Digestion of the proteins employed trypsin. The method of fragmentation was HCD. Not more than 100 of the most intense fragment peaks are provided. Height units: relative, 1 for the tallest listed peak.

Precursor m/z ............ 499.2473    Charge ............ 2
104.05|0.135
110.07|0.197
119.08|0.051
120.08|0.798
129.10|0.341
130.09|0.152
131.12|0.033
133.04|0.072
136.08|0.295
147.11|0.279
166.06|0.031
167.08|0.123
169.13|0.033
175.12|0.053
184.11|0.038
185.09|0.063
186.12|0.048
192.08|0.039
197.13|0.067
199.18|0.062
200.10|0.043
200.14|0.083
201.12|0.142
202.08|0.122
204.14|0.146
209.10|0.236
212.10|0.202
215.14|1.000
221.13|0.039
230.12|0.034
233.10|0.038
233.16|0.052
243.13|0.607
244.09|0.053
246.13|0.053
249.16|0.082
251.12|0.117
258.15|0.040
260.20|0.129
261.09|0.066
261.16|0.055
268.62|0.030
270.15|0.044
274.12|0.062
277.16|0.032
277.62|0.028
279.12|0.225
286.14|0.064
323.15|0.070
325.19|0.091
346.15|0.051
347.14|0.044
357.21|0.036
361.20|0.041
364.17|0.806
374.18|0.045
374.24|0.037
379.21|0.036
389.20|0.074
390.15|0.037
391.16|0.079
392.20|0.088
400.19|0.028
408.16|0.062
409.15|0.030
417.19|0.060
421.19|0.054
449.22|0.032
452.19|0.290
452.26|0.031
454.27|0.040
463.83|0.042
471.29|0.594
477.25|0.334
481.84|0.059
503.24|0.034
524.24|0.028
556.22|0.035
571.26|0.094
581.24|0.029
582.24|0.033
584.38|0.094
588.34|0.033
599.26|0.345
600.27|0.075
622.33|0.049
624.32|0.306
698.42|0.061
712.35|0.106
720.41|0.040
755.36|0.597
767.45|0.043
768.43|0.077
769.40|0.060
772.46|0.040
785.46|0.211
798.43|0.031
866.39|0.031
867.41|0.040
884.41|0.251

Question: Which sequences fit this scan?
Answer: LEMFIC[Carbamidomethyl]GK (confidence 99%)

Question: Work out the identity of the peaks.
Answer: 215.14 [a2], 364.17 [y3], 120.08 [imm(F)], 243.13 [b2], 755.36 [y6], 129.10 [y1-18], 477.25 [y4], 624.32 [y5], 147.11 [y1], 884.41 [y7], 279.12 [int(MF)], 130.09 [y1-17], 204.14 [y2], 104.05 [imm(M)], 251.12 [int(MF-28)], 133.04 [imm(C(cam))], 261.09 [int(EM)], 408.16 [int(EMF)], 274.12 [int(IC[Carbamidomethyl])], 261.16 [int(FI)], 421.19 [int(FIC[Carbamidomethyl])], 246.13 [int(IC[Carbamidomethyl]-28)], 233.16 [int(FI-28)], 346.15 [y3-18], 186.12 [y2-18], 374.18 [b3], 347.14 [y3-17], 233.10 [int(EM-28)], 503.24 [b4-18], 866.39 [y7-18]
Probably co-isolated: AHNEFISNLPNIK/3 at m/z 499.60, with 209.10 [b2], 260.20 [y2], 323.15 [b3], 374.24 [y3], 452.19 [b4], 471.29 [y4], 584.38 [y5], 599.26 [b5], 698.42 [y6], 712.35 [b6], 785.46 [y7]